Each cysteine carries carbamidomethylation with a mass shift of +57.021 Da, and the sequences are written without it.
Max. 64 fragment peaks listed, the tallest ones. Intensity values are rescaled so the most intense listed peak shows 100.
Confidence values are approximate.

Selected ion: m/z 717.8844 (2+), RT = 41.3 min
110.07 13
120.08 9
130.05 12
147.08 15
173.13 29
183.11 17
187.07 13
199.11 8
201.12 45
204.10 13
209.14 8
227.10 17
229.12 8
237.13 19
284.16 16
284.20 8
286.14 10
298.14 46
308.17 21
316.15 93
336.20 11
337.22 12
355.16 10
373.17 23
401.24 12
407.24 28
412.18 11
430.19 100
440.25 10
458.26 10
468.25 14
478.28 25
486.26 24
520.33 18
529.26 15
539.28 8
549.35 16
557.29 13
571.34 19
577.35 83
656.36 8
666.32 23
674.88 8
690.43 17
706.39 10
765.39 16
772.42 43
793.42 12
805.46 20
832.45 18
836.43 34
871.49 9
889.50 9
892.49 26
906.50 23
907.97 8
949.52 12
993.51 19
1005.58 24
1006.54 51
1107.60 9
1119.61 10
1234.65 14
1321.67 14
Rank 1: ISDLGLAVHVPEGQ
Confidence: 99%
Formula: C63H103N17O21
Theoretical neutral mass: 1433.7514 Da
Matched intensity: 65%
Bond coverage: 12 of 13
Protein: G protein-coupled receptor kinase 6 (GRK6, P43250)
Taxon: Homo sapiens
Measured neutral mass: 1433.754 Da
Residues whose order the peaks leave open: P11-E12
Fragment matches:
m/z 147.08: y1
m/z 204.10: y2
m/z 430.19: y4
m/z 529.26: y5
m/z 666.32: y6
m/z 765.39: y7
m/z 836.43: y8
m/z 949.52: y9
m/z 1006.54: y10
m/z 1119.61: y11
m/z 1234.65: y12
m/z 1321.67: y13
m/z 201.12: b2
m/z 316.15: b3
m/z 486.26: b5
m/z 906.50: b9
m/z 1005.58: b10
m/z 130.05: y1-NH3
m/z 187.07: y2-NH3
m/z 412.18: y4-H2O
m/z 183.11: b2-H2O
m/z 298.14: b3-H2O
m/z 468.25: b5-H2O
m/z 173.13: a2
m/z 458.26: a5
m/z 199.11: PE-CO internal
m/z 209.14: VH-CO internal
m/z 227.10: PE internal
m/z 229.12: DL internal
m/z 237.13: VH internal
m/z 284.20: LGL internal
m/z 286.14: DLG internal
m/z 308.17: AVH internal
m/z 336.20: VHV internal
m/z 373.17: SDLG internal
m/z 407.24: AVHV internal
m/z 110.07: H immonium

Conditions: Source species: Homo sapiens. Peptide fragmentation: HCD.